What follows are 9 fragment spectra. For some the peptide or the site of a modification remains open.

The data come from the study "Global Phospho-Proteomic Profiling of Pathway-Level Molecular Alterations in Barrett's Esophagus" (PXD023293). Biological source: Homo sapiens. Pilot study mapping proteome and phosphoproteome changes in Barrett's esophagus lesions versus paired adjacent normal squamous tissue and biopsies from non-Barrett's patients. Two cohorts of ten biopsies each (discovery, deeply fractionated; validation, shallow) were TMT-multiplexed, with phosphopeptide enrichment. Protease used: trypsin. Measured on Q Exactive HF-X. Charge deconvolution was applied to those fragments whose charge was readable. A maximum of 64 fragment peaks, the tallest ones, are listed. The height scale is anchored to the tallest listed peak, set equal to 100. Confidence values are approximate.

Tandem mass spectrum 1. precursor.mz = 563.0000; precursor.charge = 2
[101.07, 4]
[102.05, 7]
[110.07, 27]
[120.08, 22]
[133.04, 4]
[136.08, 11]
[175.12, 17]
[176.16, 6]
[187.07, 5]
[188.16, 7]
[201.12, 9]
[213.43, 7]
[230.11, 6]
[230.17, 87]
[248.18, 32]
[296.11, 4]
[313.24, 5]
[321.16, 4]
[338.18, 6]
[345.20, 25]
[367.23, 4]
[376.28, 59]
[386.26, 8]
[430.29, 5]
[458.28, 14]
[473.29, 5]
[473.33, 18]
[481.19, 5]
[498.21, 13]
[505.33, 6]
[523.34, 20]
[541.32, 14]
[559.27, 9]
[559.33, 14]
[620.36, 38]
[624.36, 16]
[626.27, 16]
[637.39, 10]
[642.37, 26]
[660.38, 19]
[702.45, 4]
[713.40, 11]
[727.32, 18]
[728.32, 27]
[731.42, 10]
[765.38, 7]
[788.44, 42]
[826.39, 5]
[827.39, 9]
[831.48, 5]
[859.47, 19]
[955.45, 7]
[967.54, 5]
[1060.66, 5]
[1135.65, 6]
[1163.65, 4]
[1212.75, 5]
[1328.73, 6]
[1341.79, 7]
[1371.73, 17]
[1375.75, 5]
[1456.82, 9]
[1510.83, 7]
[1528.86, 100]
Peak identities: -
Ranking: not identified

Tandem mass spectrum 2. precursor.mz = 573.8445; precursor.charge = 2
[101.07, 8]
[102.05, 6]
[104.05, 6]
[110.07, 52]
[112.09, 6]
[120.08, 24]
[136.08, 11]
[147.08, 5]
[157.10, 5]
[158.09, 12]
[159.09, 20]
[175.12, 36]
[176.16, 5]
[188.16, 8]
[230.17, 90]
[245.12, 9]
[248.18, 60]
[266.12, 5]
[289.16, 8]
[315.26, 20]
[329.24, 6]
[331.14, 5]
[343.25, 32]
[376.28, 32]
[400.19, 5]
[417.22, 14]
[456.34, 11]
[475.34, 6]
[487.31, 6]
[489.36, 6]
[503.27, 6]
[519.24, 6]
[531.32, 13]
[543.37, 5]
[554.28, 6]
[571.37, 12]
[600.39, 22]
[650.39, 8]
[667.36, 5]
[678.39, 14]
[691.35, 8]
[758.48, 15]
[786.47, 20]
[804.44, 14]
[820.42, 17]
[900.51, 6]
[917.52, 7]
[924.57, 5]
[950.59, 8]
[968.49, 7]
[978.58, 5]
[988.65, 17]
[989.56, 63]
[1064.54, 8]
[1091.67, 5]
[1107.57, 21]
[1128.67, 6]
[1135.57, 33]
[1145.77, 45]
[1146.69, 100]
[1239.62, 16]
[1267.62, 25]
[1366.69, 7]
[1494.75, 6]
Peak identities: 175.12 (y_1), 691.35 (y_6), 804.44 (y_7), 343.25 (b_1), 456.34 (b_2), 543.37 (b_3), 600.39 (b_4), 786.47 (b_5), 158.09 (y_1-NH3), 245.12 (y_2-NH3), 315.26 (a_1), 758.48 (a_5), 1146.69 (precursor), 112.09 (imm R-NH3), 159.09 (imm W), 230.17 (tag ion)
Ranking:
* (tmt)-LISGWVSR - 90%
Chemical formula: C50[13C]4H88N13[15N]O13; Share of listed intensity explained: 39%; Source protein: Exportin-1 (XPO1, O14980); Position in protein: 758-765

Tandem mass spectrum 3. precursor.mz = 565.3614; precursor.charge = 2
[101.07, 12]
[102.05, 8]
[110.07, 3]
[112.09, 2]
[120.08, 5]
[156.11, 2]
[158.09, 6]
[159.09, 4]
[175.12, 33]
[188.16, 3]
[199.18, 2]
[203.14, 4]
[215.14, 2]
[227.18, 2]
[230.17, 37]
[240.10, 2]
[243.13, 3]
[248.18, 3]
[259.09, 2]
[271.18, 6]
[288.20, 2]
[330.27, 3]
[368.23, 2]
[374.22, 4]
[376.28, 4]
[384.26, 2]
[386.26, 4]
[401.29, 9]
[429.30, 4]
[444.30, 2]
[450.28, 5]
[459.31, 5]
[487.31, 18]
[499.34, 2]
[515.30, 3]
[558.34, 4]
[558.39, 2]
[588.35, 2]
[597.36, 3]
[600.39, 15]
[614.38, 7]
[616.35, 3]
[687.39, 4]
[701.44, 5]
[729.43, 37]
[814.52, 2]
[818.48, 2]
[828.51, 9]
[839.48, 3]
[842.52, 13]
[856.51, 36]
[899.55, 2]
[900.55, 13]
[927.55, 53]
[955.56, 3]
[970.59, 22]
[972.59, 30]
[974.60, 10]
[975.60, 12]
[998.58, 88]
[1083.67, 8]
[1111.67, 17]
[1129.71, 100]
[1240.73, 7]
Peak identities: 175.12 (y_1), 288.20 (y_2), 401.29 (y_3), 374.22 (b_2), 487.31 (b_3), 600.39 (b_4), 729.43 (b_5), 842.52 (b_6), 158.09 (y_1-NH3), 271.18 (y_2-NH3), 384.26 (y_3-NH3), 459.31 (a_3), 701.44 (a_5), 814.52 (a_6), 1129.71 (precursor), 102.05 (imm E), 112.09 (imm R-NH3), 230.17 (tag ion)
Ranking:
* (tmt)-GSLLELLR - 85%
Chemical formula: C48[13C]4H93N12[15N]O14; Share of listed intensity explained: 42%; Source protein: Protein-tyrosine kinase 6 (PTK6, Q13882); Position in protein: 270-277

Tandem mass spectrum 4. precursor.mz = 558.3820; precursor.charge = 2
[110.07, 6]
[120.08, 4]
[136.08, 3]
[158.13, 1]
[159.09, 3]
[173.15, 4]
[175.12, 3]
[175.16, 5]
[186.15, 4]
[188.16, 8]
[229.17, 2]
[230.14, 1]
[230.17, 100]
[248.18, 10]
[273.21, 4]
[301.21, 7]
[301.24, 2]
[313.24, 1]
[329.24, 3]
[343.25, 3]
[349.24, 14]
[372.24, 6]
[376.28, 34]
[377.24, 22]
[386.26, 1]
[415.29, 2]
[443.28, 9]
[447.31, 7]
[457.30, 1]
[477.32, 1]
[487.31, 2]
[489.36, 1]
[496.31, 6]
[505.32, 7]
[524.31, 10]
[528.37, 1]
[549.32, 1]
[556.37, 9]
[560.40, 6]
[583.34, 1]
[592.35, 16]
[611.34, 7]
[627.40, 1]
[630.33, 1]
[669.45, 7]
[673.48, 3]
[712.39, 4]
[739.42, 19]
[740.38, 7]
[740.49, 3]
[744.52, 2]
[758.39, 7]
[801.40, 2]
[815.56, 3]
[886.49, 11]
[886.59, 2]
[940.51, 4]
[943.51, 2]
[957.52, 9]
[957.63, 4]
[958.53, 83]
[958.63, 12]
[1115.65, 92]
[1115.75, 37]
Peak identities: 376.28 (y_1), 447.31 (y_2), 560.40 (y_3), 673.48 (y_4), 744.52 (y_5), 815.56 (y_6), 301.21 (b_1), 372.24 (b_2), 443.28 (b_3), 556.37 (b_4), 669.45 (b_5), 740.49 (b_6), 273.21 (a_1), 415.29 (a_3), 528.37 (a_4), 1115.75 (precursor), 230.17 (tag ion)
Ranking:
* (tmt)-AAALLAK(tmt) - 75%
* (tmt)-AAAILAK(tmt) - 10%

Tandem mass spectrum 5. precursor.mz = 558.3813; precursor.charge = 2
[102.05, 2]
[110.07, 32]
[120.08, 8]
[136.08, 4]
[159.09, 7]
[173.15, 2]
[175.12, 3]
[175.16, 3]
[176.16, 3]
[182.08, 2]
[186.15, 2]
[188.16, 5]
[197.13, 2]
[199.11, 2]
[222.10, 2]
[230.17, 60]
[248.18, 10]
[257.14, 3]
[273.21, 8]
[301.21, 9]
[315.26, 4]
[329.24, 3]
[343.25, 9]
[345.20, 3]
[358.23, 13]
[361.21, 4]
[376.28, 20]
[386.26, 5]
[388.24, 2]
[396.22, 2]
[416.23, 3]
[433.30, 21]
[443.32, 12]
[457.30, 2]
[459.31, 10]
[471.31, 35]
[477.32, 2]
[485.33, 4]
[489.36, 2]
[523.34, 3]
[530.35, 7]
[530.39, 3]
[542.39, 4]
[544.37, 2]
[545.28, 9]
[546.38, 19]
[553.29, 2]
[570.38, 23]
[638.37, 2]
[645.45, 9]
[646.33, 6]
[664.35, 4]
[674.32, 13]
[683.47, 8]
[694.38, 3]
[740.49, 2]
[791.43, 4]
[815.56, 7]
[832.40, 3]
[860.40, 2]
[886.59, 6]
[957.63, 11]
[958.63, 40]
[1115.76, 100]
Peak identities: 376.28 (y_1), 433.30 (y_2), 546.38 (y_3), 645.45 (y_4), 815.56 (y_6), 301.21 (b_1), 358.23 (b_2), 471.31 (b_3), 570.38 (b_4), 683.47 (b_5), 740.49 (b_6), 273.21 (a_1), 443.32 (a_3), 542.39 (a_4), 1115.76 (precursor), 230.17 (tag ion)
Ranking:
* (tmt)-AGLVIGK(tmt) - 80%

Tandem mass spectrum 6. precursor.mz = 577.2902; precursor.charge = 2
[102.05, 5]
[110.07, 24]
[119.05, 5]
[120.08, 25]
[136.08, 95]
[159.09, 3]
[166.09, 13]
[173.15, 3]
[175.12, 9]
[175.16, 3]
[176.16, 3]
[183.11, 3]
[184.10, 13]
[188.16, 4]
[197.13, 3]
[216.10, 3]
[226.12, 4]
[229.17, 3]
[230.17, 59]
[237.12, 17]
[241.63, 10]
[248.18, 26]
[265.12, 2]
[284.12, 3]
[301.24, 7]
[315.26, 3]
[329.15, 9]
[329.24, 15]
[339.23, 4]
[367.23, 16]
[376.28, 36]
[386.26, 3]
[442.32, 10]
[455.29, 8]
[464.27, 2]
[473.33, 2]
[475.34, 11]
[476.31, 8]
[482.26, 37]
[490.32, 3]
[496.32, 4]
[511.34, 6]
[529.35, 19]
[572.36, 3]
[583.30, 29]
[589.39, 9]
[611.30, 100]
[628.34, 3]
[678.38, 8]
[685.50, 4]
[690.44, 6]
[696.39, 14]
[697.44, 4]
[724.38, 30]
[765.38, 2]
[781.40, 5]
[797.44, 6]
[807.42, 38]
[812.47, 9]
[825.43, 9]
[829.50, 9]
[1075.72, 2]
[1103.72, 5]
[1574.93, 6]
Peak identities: 166.09 (y_1), 329.15 (y_2), 367.23 (b_1), 482.26 (b_2), 611.30 (b_3), 724.38 (b_4), 825.43 (b_5), 807.42 (b_5-H2O), 339.23 (a_1), 583.30 (a_3), 696.39 (a_4), 797.44 (a_5), 237.12 (TY-CO internal), 265.12 (TY internal), 102.05 (imm E), 110.07 (imm H), 120.08 (imm F), 136.08 (imm Y), 230.17 (tag ion)
Ranking:
* (tmt)-HDELTYF - 75%

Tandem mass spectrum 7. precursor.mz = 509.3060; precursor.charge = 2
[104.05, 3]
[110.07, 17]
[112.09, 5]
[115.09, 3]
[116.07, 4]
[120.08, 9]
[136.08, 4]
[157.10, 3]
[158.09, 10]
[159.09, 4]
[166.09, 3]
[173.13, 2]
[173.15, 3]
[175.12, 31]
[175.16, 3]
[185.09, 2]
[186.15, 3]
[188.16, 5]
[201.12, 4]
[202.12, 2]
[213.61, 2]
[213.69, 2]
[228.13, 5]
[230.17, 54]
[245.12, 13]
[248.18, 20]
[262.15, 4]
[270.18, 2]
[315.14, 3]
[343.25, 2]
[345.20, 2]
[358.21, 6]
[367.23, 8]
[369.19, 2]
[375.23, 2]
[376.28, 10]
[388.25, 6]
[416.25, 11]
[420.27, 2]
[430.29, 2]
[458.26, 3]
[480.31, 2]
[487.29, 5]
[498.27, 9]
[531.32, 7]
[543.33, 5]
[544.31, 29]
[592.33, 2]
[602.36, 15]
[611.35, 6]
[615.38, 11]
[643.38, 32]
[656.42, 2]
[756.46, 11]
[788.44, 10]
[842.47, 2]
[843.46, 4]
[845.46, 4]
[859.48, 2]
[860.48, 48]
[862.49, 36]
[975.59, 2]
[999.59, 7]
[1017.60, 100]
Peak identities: 175.12 (y_1), 262.15 (y_2), 375.23 (y_3), 531.32 (y_5), 602.36 (y_6), 416.25 (b_1), 487.29 (b_2), 544.31 (b_3), 643.38 (b_4), 756.46 (b_5), 158.09 (y_1-NH3), 245.12 (y_2-NH3), 358.21 (y_3-NH3), 388.25 (a_1), 615.38 (a_4), 1017.60 (precursor), 228.13 (AGV internal), 112.09 (imm R-NH3), 159.09 (imm W), 230.17 (tag ion)
Ranking:
* (tmt)-WAGVLSR - 80%

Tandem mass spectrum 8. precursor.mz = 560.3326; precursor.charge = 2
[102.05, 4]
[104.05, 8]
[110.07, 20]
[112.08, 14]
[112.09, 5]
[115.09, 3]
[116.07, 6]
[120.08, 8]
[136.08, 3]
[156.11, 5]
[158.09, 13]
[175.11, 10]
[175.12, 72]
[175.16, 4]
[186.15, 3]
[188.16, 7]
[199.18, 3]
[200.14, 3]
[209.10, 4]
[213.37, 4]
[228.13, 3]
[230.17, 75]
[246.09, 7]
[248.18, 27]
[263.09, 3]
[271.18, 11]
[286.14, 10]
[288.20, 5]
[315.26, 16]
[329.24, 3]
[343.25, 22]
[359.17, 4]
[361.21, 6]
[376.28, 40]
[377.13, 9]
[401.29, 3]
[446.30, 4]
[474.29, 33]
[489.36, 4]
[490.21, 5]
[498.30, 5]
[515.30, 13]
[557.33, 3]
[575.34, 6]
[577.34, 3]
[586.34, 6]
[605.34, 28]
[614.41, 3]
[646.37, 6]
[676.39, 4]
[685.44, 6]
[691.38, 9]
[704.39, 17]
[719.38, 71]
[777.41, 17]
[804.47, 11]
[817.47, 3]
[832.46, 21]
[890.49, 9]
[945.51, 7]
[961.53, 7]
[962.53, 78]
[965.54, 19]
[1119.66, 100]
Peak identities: 175.12 (y_1), 288.20 (y_2), 401.29 (y_3), 646.37 (y_5), 777.41 (y_6), 343.25 (b_1), 474.29 (b_2), 605.34 (b_3), 719.38 (b_4), 832.46 (b_5), 158.09 (y_1-NH3), 271.18 (y_2-NH3), 498.30 (y_4-NH3), 315.26 (a_1), 446.30 (a_2), 577.34 (a_3), 691.38 (a_4), 804.47 (a_5), 1119.66 (precursor), 359.17 (MNL internal), 377.13 (MMN internal), 490.21 (MMNL internal), 104.05 (imm M), 112.09 (imm R-NH3), 230.17 (tag ion)
Ranking:
* (tmt)-LMMNLLR - 80%

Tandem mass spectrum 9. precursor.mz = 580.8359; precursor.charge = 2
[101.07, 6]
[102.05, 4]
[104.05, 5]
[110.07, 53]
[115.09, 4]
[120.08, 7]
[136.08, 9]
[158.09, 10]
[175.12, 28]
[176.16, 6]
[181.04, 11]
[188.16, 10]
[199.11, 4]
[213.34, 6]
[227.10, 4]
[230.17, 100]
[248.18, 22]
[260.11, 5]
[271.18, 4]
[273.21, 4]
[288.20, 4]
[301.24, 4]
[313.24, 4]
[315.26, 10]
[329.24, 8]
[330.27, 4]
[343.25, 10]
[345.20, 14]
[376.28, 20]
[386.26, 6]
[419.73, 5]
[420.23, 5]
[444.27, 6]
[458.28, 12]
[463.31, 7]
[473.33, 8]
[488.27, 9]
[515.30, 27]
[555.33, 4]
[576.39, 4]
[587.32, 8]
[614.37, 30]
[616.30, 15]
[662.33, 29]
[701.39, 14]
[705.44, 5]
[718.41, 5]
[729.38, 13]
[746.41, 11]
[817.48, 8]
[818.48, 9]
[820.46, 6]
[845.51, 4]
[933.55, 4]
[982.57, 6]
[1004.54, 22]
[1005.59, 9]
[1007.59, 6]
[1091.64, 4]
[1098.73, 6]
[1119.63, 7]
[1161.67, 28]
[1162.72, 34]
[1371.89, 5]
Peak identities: 175.12 (y_1), 288.20 (y_2), 345.20 (b_1), 444.27 (b_2), 515.30 (b_3), 614.37 (b_4), 158.09 (y_1-NH3), 271.18 (y_2-NH3), 101.07 (imm Q), 104.05 (imm M), 230.17 (tag ion)
Ranking:
* (tmt)-DVAVMQLR - 85%
Chemical formula: C47[13C]4H90N13[15N]O14S; Share of listed intensity explained: 31%; Source protein: Coatomer subunit alpha (COPA, P53621); Position in protein: 351-358